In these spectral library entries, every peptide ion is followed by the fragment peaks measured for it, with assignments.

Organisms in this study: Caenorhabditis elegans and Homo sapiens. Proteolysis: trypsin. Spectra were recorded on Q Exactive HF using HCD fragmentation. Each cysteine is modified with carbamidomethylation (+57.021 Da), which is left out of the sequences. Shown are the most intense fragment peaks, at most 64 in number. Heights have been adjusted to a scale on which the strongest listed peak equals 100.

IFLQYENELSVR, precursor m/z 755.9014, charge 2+
110.072, 52.1
120.081, 100.0 [Imm-F]
129.103, 44.8
130.087, 27.8
131.118, 13.0
136.076, 72.1 [Imm-Y]
143.118, 14.3
147.113, 38.7
158.093, 11.8 [y1-NH3]
159.092, 14.5
169.097, 10.2 [internal SV-H2O]
169.134, 18.7
171.113, 20.7
173.092, 10.3
173.130, 15.7 [internal LS-CO]
175.119, 55.5 [y1]
183.113, 12.7 [internal LS-H2O]
183.150, 14.1
185.129, 10.2
185.165, 14.1
187.109, 13.8 [internal SV]
187.144, 13.3
197.129, 14.5
200.140, 17.3
201.124, 19.1 [internal LS]
215.139, 21.2 [internal EL-CO]
217.102, 13.1
217.137, 34.2
221.129, 19.9
228.134, 14.3
229.119, 11.5
230.114, 11.5
233.165, 82.0 [a2]
235.107, 10.5
242.150, 47.1 [internal LQ]
243.133, 26.8 [internal EL]
244.093, 12.4 [internal EN]
245.132, 21.9
251.151, 15.8
261.160, 93.2 [b2]
274.122, 11.9
309.156, 10.7
345.160, 16.8
361.220, 16.8 [y3]
374.244, 10.2 [b3]
385.135, 16.4
449.192, 30.0
474.309, 15.1 [y4]
560.283, 14.7 [y9-H2O++]
610.324, 10.2
612.255, 50.4
628.339, 11.4
711.326, 43.5
717.394, 21.8 [y6]
846.438, 31.7 [y7]
858.392, 46.6
882.512, 10.4
959.439, 40.3
1009.497, 65.3 [y8]
1087.504, 19.4
1120.526, 18.7 [y9-NH3]
1137.555, 37.5 [y9]
1190.505, 26.1
1250.642, 32.5 [y10]
Confidence: very strong

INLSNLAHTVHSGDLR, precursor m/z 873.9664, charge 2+
120.081, 13.9
129.102, 26.7
130.087, 14.3
136.076, 13.4
138.055, 6.1
143.119, 5.4
147.113, 27.1
173.129, 5.7 [internal LS-CO]
175.119, 41.1 [y1]
183.113, 6.6 [internal LS-H2O]
183.150, 6.2
185.093, 6.0
187.144, 16.8
197.129, 7.0
200.140, 6.8 [a2]
201.124, 10.5 [internal LS]
211.107, 6.2 [b2-NH3]
211.145, 6.9
212.140, 5.9
215.139, 31.6
226.120, 6.6
228.135, 43.1 [b2]
229.118, 6.8 [internal DL]
230.151, 14.3
240.098, 5.6
244.094, 8.8
253.065, 8.0
288.203, 100.0 [y2]
294.149, 9.9
299.137, 7.0
302.730, 5.5
314.209, 7.0
315.130, 6.6
315.167, 12.2 [internal NLS]
341.220, 11.1 [b3]
343.233, 6.3
357.178, 5.6
446.278, 5.6
542.292, 9.6 [b5]
547.281, 8.7 [y5]
660.221, 5.8
684.344, 20.4 [y6]
703.865, 7.9 [y13++]
760.403, 11.1 [y14++]
783.411, 11.7 [y7]
806.447, 6.9
817.433, 7.1 [y15++]
829.455, 7.0
841.465, 28.8
856.446, 10.8
863.474, 5.6 [b8]
864.962, 12.5 [p-H2O++]
884.465, 29.5 [y8]
964.526, 5.9 [b9]
1021.520, 40.1 [y9]
1092.556, 29.3 [y10]
1111.577, 5.9
1205.629, 8.7 [y11]
1210.651, 7.5
1319.695, 6.7 [y12]
1339.684, 25.8
1368.741, 5.9
1406.737, 12.0 [y13]
1459.732, 15.1 [b14]
Confidence: very strong

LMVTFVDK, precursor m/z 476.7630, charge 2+
70.066, 37.2
72.082, 100.0 [Imm-V]
84.045, 7.9
84.081, 9.8 [Imm-K-NH3]
86.097, 85.7 [Imm-L/I]
88.040, 6.7 [Imm-D]
101.072, 6.5
102.055, 15.9
104.053, 9.1 [Imm-M]
110.072, 10.3
112.087, 4.9
118.087, 4.3
120.081, 32.4 [Imm-F]
129.103, 12.6 [y1-H2O]
130.087, 10.3 [y1-NH3]
136.076, 11.9
143.118, 10.6
147.113, 21.1 [y1]
158.092, 5.7
169.134, 94.9
171.113, 5.4
171.150, 12.1
174.070, 4.7
175.119, 32.9
183.113, 5.3 [internal VT-H2O]
183.150, 9.8
197.129, 5.2
199.146, 6.7
201.124, 9.9 [internal VT]
203.121, 11.2 [internal MV-CO]
217.137, 61.9 [a2]
219.149, 6.0
221.129, 6.0 [internal TF-CO]
231.116, 4.4 [internal MV]
234.123, 7.8
245.133, 18.5 [b2]
249.124, 11.6 [internal TF]
262.141, 25.5 [y2]
289.132, 14.8
292.163, 5.9
306.159, 16.0
330.182, 17.0 [internal VTF-H2O]
344.196, 5.1
348.193, 9.6 [internal VTF]
349.677, 18.6
361.208, 18.2 [y3]
400.202, 8.1
405.230, 33.8
414.200, 5.8
504.297, 50.4
508.278, 11.6 [y4]
583.322, 6.6
601.296, 6.9
603.369, 10.1
609.324, 16.7 [y5]
610.316, 5.2
666.853, 6.1
698.348, 27.2
708.394, 24.0 [y6]
799.396, 6.3
827.391, 31.7
839.439, 7.6 [y7]
898.463, 4.6
926.460, 4.4
Confidence: very strong

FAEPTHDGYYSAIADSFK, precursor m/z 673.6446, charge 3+
141.103, 9.3
145.097, 8.8
147.113, 31.5 [y1]
157.134, 13.9 [internal AI-CO]
169.097, 13.9
173.092, 15.3 [internal AE-CO]
173.128, 8.5
175.119, 14.1
183.150, 7.5
185.129, 10.7 [internal AI]
187.144, 10.1
191.118, 100.0 [a2]
197.129, 18.6
199.108, 8.1 [internal PT]
199.181, 8.9
201.088, 10.1 [internal AE]
201.123, 8.5
207.113, 7.6
215.139, 10.6
219.113, 77.3 [b2]
223.108, 9.0
240.097, 9.7
253.064, 11.1
253.093, 14.6 [internal HD]
258.109, 10.4
274.103, 9.1 [internal ADS]
294.181, 27.1 [y2]
311.136, 9.4
348.157, 10.2 [b3]
381.214, 46.9 [y3]
387.164, 12.1
451.193, 14.0 [internal PTHD]
495.719, 9.6
496.239, 28.0 [y4]
510.760, 19.9
562.226, 10.2
567.279, 65.0 [y5]
576.273, 11.5
591.285, 6.7
643.286, 10.4
671.278, 13.3 [internal PTHDGY]
680.362, 34.2 [y6]
689.361, 10.1
717.391, 12.6
737.338, 19.2 [y13++]
751.402, 23.4 [y7]
754.307, 9.1
782.311, 10.4
830.476, 8.8
836.387, 14.0 [y15++]
838.432, 41.8 [y8]
852.424, 16.8
855.360, 9.0 [b8]
891.903, 11.5 [y16-H2O++]
923.463, 12.6
990.443, 9.8
1001.498, 15.0 [y9]
1018.428, 17.3 [b9]
1019.415, 10.3
1020.513, 45.9
1103.444, 7.5
1221.576, 14.3 [y11]
1222.598, 8.0
1336.604, 15.8 [y12]
Confidence: very strong

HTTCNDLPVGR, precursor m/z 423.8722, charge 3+
88.040, 7.5 [Imm-D]
101.071, 4.4
102.056, 15.2
110.072, 36.1 [Imm-H]
112.087, 5.8 [Imm-R-NH3]
115.087, 5.7
116.017, 8.9
116.071, 5.0
120.081, 12.0
129.066, 16.4
129.103, 22.9
130.087, 18.1
133.043, 5.3 [Imm-C(cam)]
136.076, 12.6
143.118, 11.1
147.113, 23.7
152.070, 7.3
155.081, 5.0
157.060, 5.9
157.133, 7.4
158.092, 12.3 [y1-NH3]
169.133, 23.5 [internal PV-CO]
171.076, 5.1
171.112, 5.8
173.092, 10.2
175.119, 54.1 [y1]
185.129, 5.0
187.071, 4.5
195.087, 6.4
197.129, 22.2 [internal PV]
198.088, 5.1
199.071, 6.2
201.087, 6.6
201.123, 7.4
214.634, 28.1 [y4++]
215.115, 4.4 [y2-NH3]
216.097, 14.0
232.141, 12.3 [y2]
239.114, 19.6 [b2]
243.133, 4.5
249.123, 7.3
258.144, 4.8
322.150, 5.2 [b3-H2O]
322.187, 19.9
331.208, 15.8 [y3]
338.182, 5.8
340.159, 6.0 [b3]
357.185, 4.6
365.136, 5.9 [b6++]
373.080, 4.5
400.228, 6.6
409.182, 6.1
411.236, 6.8 [y4-NH3]
428.261, 100.0 [y4]
500.191, 6.3 [b4]
501.249, 16.6
532.311, 5.1
541.343, 5.6 [y5]
630.290, 17.2
711.255, 8.7 [b6-H2O]
712.248, 5.2
727.309, 9.6
729.262, 27.6 [b6]
744.328, 6.4
Confidence: very strong

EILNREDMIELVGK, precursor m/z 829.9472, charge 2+
120.081, 19.3
129.103, 42.0 [y1-H2O]
130.086, 22.6 [y1-NH3]
136.076, 18.3
141.102, 4.1
147.113, 39.5 [y1]
157.097, 4.1 [internal VG]
169.097, 5.6
175.119, 15.0
185.092, 6.4
185.165, 8.1 [internal LV-CO]
186.124, 22.8 [y2-H2O]
187.108, 8.6 [y2-NH3]
187.144, 5.5
197.129, 5.4
199.181, 8.3 [internal IL-CO]
200.139, 3.7 [internal LN-CO]
201.124, 19.9
204.135, 100.0 [y2]
212.103, 4.1
213.160, 4.7 [internal LV]
215.139, 24.0 [a2]
216.098, 3.8
221.103, 3.9
227.176, 4.6 [internal IL]
228.134, 5.3 [internal LN]
229.118, 10.0
242.150, 4.8
243.134, 20.1 [b2]
244.092, 3.8
244.165, 10.0
249.098, 6.5
262.118, 5.5
267.107, 4.1
303.203, 38.1 [y3]
364.236, 4.3
391.234, 3.7
416.287, 15.0 [y4]
501.239, 9.6 [b8++]
543.784, 4.1
545.331, 5.6 [y5]
557.786, 5.7 [b9++]
574.305, 3.8
622.304, 10.6 [b10++]
776.385, 5.4
820.934, 6.9 [p-H2O++]
852.422, 4.8 [b7-H2O]
870.432, 18.1 [b7]
983.471, 8.5 [b8-H2O]
984.461, 6.0
1001.475, 33.2 [b8]
1070.562, 6.5
1086.549, 23.6
1114.554, 17.9 [b9]
1215.614, 6.8
1225.590, 4.5 [b10-H2O]
1243.600, 65.2 [b10]
1328.695, 10.5 [a11]
1356.682, 34.5 [b11]
1427.761, 15.8 [a12]
1455.751, 16.2 [b12]
1512.787, 6.1 [b13]
1513.769, 5.8
1530.789, 4.4
Confidence: very strong